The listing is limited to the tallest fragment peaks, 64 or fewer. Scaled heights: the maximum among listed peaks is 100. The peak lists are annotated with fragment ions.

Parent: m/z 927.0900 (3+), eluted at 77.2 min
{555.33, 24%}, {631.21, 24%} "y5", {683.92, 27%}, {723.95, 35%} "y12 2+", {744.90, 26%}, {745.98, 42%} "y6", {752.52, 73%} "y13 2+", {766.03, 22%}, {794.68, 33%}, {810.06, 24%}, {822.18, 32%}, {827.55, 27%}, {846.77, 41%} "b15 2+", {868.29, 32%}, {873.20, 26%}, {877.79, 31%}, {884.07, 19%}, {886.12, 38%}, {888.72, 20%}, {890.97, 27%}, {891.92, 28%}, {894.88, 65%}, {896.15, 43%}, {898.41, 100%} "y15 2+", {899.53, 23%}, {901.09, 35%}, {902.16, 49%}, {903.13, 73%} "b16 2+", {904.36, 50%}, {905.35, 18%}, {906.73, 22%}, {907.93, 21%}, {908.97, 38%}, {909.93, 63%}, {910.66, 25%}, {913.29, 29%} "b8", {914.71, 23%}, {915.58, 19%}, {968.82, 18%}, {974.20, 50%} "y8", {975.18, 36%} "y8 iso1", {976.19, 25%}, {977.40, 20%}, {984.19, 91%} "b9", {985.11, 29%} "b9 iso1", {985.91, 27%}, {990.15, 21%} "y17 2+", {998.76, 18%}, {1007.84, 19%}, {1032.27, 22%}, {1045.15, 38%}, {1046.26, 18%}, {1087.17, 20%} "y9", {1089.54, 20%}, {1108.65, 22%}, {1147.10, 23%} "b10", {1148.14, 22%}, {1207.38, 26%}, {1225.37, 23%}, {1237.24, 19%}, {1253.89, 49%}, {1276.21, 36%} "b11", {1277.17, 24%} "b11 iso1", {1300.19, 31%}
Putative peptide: NPETDDQLAYEGPDFLDLDENLQK
Confidence: high, 90%
Could also be: -
PTMs: none
Cleavages seen: 10 of 23
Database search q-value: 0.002
Order taken from the database: N1-Q7, P13-F15, D17-L18, E20-K24

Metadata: Enzyme used for proteolysis: trypsin. Fragmentation technique: CID. Fragment tolerance: 0.5 m/z.